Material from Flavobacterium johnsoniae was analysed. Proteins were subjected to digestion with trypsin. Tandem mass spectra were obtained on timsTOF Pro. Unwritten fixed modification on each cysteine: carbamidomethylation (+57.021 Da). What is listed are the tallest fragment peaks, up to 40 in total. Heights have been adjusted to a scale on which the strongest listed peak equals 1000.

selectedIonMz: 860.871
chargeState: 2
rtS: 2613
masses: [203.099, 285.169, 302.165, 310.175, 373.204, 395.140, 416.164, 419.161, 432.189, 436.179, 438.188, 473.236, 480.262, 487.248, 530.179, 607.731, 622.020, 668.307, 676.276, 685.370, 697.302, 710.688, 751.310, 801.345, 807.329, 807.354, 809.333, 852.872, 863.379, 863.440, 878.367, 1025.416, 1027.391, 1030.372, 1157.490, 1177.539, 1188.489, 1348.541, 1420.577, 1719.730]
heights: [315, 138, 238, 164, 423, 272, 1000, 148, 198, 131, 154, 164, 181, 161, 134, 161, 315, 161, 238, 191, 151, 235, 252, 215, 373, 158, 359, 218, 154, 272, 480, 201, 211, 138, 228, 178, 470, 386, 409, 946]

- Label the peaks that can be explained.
  203.099 is b2; 302.165 is b3; 373.204 is b4; 419.161 is y3-NH3; 432.189 is int. TVAC; 436.179 is y3; 751.310 is y12-NH3 2+; 801.345 is y13-H2O 2+; 807.329 is y6; 878.367 is y7; 1025.416 is y8; 1157.490 is b10; 1188.489 is y9; 1348.541 is y10

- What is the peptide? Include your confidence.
  TTVACYFANEQCEK (0.99)

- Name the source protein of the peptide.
  non-specific serine/threonine protein kinase (SAMN05444388_11859, A0A1M5VMB7), residues 288 to 301.